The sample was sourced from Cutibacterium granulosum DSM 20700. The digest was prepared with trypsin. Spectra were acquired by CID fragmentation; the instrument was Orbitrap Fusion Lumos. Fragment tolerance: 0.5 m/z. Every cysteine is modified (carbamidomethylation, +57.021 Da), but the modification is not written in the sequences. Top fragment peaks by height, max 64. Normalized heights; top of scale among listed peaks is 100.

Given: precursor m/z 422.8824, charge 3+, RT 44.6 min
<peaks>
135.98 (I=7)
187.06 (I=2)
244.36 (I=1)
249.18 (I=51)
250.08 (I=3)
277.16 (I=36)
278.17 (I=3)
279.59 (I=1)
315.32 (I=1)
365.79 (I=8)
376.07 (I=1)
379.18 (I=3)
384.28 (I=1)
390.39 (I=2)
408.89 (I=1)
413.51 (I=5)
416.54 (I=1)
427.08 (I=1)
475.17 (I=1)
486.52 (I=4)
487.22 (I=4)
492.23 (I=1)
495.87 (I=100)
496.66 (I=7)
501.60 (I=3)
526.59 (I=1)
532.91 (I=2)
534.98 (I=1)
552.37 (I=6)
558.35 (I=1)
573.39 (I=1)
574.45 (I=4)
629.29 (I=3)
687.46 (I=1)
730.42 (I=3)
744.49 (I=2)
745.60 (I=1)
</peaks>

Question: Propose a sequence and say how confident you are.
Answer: YLFLTAMHDR
ID confidence: 99%
Runners-up: -

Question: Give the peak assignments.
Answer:
495.87: y8++
249.18: a2+
277.16: b2+
365.79: y6++
552.37: y9++
730.42: y6+
629.29: y5+